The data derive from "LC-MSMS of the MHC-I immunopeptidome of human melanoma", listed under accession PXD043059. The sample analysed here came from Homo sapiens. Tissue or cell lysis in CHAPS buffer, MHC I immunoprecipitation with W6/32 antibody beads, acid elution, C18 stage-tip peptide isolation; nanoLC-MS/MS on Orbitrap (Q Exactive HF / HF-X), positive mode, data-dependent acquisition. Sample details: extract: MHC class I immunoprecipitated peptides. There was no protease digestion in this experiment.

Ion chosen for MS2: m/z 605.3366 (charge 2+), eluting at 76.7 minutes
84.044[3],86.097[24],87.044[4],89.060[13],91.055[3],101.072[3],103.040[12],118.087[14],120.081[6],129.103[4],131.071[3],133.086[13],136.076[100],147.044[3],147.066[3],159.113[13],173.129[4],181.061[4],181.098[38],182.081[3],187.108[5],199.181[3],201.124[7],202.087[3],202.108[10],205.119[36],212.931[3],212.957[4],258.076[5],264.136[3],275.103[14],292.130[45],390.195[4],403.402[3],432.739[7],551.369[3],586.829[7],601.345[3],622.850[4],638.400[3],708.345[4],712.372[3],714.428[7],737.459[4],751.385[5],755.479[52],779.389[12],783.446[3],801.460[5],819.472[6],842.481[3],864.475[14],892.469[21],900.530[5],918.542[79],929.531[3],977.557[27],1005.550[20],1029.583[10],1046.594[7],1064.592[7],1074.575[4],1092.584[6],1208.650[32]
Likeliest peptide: YQYPRAILSV
Assignment confidence: firm, 99%
PTMs: none
Calculated monoisotopic mass: 1208.6554 Da
Intensity explained: 69%
Bond coverage: 8 of 9
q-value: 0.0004
From protein: PHD finger protein 20-like protein 1 (PHF20L1, A8MW92)
Organism: Homo sapiens
Residues whose order the peaks leave open: P4-R5
Explained peaks:
Imm-Q-NH3	84.04
Imm-L/I	86.10
Imm-Q	101.07
y1	118.09
Imm-Y	136.08
internal-LS-CO	173.13
y2-H2O	187.11
internal-LS	201.12
y2	205.12
a2	264.14
b2-NH3	275.10
b2	292.13
b6^2+	390.20
internal-PRAIL	551.37
internal-PRAILS	638.40
b5	708.35
a6	751.39
y7	755.48
b6	779.39
a7	864.48
b7	892.47
y8-H2O	900.53
y8	918.54
a8	977.56
b8	1005.55
y9-NH3	1029.58
y9	1046.59
a9	1064.59
b9-H2O	1074.58
b9	1092.58